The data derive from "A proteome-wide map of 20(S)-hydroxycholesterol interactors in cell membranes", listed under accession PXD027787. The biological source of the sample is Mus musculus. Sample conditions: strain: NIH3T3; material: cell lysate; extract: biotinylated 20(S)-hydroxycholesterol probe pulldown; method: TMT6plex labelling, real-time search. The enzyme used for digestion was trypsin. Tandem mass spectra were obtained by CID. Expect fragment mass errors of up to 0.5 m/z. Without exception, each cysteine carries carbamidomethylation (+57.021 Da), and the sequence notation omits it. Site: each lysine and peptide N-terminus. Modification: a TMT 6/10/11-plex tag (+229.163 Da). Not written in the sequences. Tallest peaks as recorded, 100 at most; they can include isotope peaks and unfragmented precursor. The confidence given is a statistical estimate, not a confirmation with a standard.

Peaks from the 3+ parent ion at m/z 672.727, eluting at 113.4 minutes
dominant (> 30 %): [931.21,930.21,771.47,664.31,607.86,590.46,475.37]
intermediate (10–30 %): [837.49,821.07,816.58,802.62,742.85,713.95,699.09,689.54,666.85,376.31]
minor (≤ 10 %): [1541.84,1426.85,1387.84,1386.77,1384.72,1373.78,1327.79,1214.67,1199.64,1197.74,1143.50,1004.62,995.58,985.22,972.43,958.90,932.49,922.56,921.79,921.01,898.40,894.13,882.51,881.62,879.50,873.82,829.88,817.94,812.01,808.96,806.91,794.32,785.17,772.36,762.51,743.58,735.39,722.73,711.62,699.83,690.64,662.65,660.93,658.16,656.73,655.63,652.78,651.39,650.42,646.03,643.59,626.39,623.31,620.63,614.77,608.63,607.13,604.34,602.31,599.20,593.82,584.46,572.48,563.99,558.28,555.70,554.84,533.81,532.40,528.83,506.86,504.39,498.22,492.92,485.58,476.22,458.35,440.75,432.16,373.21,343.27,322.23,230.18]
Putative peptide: IGSRPASNMAIVDVK
Confidence: high, 99%
Molecular formula: C82[13C]8H156N22[15N]2O25S
Backbone bonds with an ion: 9 of 14
From protein: Alpha-2-macroglobulin (A2M, Q7SIH1)
Position in protein: 1407-1421
Taxon: Bos taurus
Measured neutral mass: 2015.159 Da
Specificity: one end was not made by the enzyme
Stretches of unproven order: G2-R4, P5-N8
Explained peaks: 376.31 = y1; 475.37 = y2; 590.46 = y3; 689.54 = y4; 802.62 = y5; 873.82 = y6; 1004.62 = y7; 1373.78 = y11; 837.49 = y14++; 506.86 = b8++; 1214.67 = b10; 607.86 = b10++; 1327.79 = b11; 664.31 = b11++; 1426.85 = b12; 713.95 = b12++; 1541.84 = b13; 771.47 = b13++; 821.07 = b14++; 458.35 = y2-NH3; 881.62 = b7-NH3; 1197.74 = b10-NH3; 762.51 = b13-H2O++; 666.85 = p-H2O+++; 476.22 = y2 iso1; 690.64 = y4 iso1; 882.51 = b7-NH3 iso1